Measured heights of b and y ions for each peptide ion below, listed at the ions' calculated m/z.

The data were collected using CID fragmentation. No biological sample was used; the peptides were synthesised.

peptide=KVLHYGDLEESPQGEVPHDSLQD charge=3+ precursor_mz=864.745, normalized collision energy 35
262.1034 20 y2
341.2547 20 b3
349.7029 20 b6++
357.6563 10 y6++
375.1874 20 y3
407.2163 10 b7++
462.2195 20 y4
463.7584 10 b8++
478.3136 50 b4
520.2382 20 y9++
528.2797 80 b9++
548.7489 30 y10++
577.2464 20 y5
592.8010 120 b10++
612.7782 50 y11++
636.3170 360 b11++
641.3770 40 b5
661.3046 719 y12++
684.8433 100 b12++
698.3984 50 b6
704.8206 260 y13++
714.3053 110 y6
748.8726 559 b13++
769.3419 40 y14++
777.3834 210 b14++
811.3581 999 y7
813.4254 160 b7
833.8632 230 y15++
841.9047 280 b15++
890.4052 60 y16++
891.4388 819 b16++
910.4265 270 y8
926.5094 80 b8
939.9653 50 b17++
976.4294 10 y18++
1008.4947 40 b18++
1039.4691 60 y9
1055.5520 130 b9
1057.9611 100 y19++
1066.0082 150 b19++
1096.4906 320 y10
1109.5242 70 b20++
1126.4906 80 y20++
1166.0662 589 b21++
1183.0326 20 y21++
1184.5946 220 b10
1224.5491 40 y11
1230.0955 40 b22++
1232.5668 40 y22++
1271.6266 460 b11
1321.6019 190 y12
1408.6339 30 y13

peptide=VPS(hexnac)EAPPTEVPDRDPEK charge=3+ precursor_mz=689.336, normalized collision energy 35
322.6718 110 y5++
373.2082 999 y3
428.7116 70 y7++
478.2458 230 y8++
487.2399 10 b3
488.2351 20 y4
593.2910 20 y10++
616.2825 360 b4
641.8173 50 y11++
644.3362 120 y5
725.8622 260 y13++
790.3835 120 y14++
847.3994 599 b14++
856.4159 180 y7
935.4393 240 y15++
955.4843 30 y8
960.4471 60 b16++
983.9656 30 y16++
1111.5154 50 b9
1379.6802 60 y12
1422.6635 40 b12
1450.7173 20 y13

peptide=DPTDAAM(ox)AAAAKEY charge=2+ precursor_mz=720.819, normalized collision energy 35
311.1237 70 y2
314.1347 20 b3
429.1616 40 b4
435.7049 20 y8++
439.2187 200 y3
471.2235 120 y9++
500.1987 80 b5
506.7420 50 y10++
510.2558 150 y4
564.2555 20 y11++
565.7610 110 b12++
571.2358 60 b6
581.2930 220 y5
614.7794 80 y12++
630.2823 999 b13++
652.3301 160 y6
663.3057 210 y13++
789.3083 110 b8
860.3455 230 b9
870.4026 100 y8
931.3826 160 b10
941.4397 100 y9
1002.4197 350 b11
1012.4768 50 y10
1127.5038 30 y11
1130.5146 190 b12
1259.5573 80 b13

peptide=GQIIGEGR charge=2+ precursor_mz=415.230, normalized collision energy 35
175.1190 20 y1
186.0873 549 b2
232.1404 190 y2
299.1714 749 b3
322.6899 290 y6++
361.1830 50 y3
469.2769 40 b5
531.2885 999 y5
598.3195 40 b6
644.3726 859 y6

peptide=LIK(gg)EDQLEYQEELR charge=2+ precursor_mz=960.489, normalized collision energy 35
288.2030 50 y2
417.2456 80 y3
469.3133 180 b3
546.2882 140 y4
598.3559 60 b4
674.3468 200 y5
713.3828 90 b5
837.4101 470 y6
841.4414 70 b6
847.4050 999 y12++
903.9471 140 y13++
966.4527 200 y7
1079.5367 230 y8
1083.5681 190 b8
1207.5953 190 y9
1246.6313 130 b9
1322.6223 310 y10
1374.6899 80 b10
1451.6649 370 y11
1503.7325 40 b11
1632.7751 50 b12
1693.8027 30 y12
1745.8593 50 b13

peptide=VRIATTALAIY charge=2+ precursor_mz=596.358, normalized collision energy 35
182.0812 20 y1
295.1652 70 y2
366.2024 20 y3
413.7609 40 b8++
440.2980 90 b4
449.2794 440 b9++
479.2864 10 y4
505.8215 999 b10++
541.3456 20 b5
642.3933 10 b6
713.4304 30 b7
826.5145 90 b8
897.5516 470 b9
1010.6357 90 b10

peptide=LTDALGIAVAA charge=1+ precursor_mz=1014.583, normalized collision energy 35
501.3031 20 y6
514.2871 10 b5
571.3086 40 b6
614.3872 20 y7
684.3926 200 b7
685.4243 20 y8
755.4298 320 b8
854.4982 929 b9
925.5353 999 b10

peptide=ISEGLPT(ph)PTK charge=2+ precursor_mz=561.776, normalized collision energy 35
201.1234 120 b2
312.1436 160 y5++
330.1660 90 b3
345.2133 60 y3
368.6857 130 y6++
387.1874 150 b4
397.1964 10 y7++
461.7177 130 y8++
500.2715 370 b5
505.2337 839 y9++
526.2272 120 y4
597.3243 20 b6
623.2800 999 y5
736.3641 80 y6
778.3383 50 b7
793.3856 290 y7
875.3911 10 b8
922.4282 230 y8
976.4387 10 b9
1009.4601 180 y9

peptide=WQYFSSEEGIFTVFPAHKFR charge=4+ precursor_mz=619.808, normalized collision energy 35
294.1743 50 y4++
315.1452 170 b2
322.1874 60 y2
334.5275 10 y8+++
368.2101 20 y9+++
378.2192 260 y6++
417.2328 549 y10+++
450.2823 90 y3
451.7534 719 y7++
454.9276 70 y11+++
473.9347 100 y12+++
478.2085 200 b3
501.2876 589 y8++
516.9489 70 y13+++
551.8115 919 y9++
559.9631 90 y14+++
587.3412 100 y4
588.9738 100 y15+++
625.2769 240 b4
658.3784 110 y5
667.0073 70 y17+++
681.8877 160 y11++
710.3984 999 y12++
712.3090 240 b5
721.3617 280 y18+++
755.4311 739 y6
764.0479 40 y19+++
768.0371 10 b19+++
774.9197 470 y13++
799.3409 90 b6
839.4410 120 y14++
882.9570 40 y15++
902.4995 160 y7
926.4730 70 y16++
928.3835 140 b7
1001.5679 50 y8
1057.4261 70 b8
1081.5389 20 y18++
1114.4476 709 b9
1227.5317 230 b10